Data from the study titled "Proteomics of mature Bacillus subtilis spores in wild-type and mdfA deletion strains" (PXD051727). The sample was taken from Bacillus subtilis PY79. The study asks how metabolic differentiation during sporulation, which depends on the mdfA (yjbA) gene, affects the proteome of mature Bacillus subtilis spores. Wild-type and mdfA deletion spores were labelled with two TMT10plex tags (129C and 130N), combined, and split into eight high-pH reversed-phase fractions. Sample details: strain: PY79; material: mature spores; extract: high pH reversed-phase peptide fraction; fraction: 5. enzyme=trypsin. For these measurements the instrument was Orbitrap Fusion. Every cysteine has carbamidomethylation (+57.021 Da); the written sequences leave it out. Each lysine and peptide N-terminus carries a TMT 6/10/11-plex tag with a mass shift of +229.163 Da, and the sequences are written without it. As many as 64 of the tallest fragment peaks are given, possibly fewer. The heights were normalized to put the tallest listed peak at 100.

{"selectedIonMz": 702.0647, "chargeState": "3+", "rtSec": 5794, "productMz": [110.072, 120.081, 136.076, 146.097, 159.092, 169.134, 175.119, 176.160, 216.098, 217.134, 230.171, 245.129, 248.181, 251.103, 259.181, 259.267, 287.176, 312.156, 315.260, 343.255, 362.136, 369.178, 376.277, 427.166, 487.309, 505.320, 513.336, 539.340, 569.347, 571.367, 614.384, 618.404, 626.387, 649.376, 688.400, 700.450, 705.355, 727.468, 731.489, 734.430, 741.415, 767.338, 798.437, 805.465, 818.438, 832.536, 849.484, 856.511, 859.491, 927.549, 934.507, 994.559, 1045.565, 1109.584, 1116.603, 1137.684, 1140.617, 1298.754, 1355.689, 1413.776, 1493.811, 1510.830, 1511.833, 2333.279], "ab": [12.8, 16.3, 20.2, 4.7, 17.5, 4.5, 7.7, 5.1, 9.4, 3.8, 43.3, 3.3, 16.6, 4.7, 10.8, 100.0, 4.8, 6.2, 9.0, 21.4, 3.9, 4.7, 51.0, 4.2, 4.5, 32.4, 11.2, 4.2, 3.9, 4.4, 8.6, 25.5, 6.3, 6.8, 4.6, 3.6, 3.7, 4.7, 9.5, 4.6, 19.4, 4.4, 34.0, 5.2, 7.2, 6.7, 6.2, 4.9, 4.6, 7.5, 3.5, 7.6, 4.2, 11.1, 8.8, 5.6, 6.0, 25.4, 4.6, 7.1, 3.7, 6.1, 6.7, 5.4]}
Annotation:
376.277: y1+ +K
505.320: y2+ +E
618.404: y3+ +L
731.489: y4+ +L
832.536: y5+ +T
343.255: b1+ +I
626.387: b3+ +PW
741.415: b4+ +N(+0.98)
798.437: b5+ +G
994.559: b7+ +PV
1109.584: b8+ +D
487.309: y2-H2O+
1355.689: b10-H2O+
315.260: a1+
312.156: int(PVD)
369.178: int(N(+0.98)GPV)
136.076: imm(Y)
159.092: imm(W)
230.171: whole tag
First choice: IPWN(+0.98)GPVDYTLLEK
Estimated confidence: 0.99
Mods: deamidation on N4
Precursor error: +3.1 ppm
Intensity explained: 46%
Organism: Bacillus subtilis
Observed mass: 2103.172 Da
Order taken from the database: P2-W3, P6-V7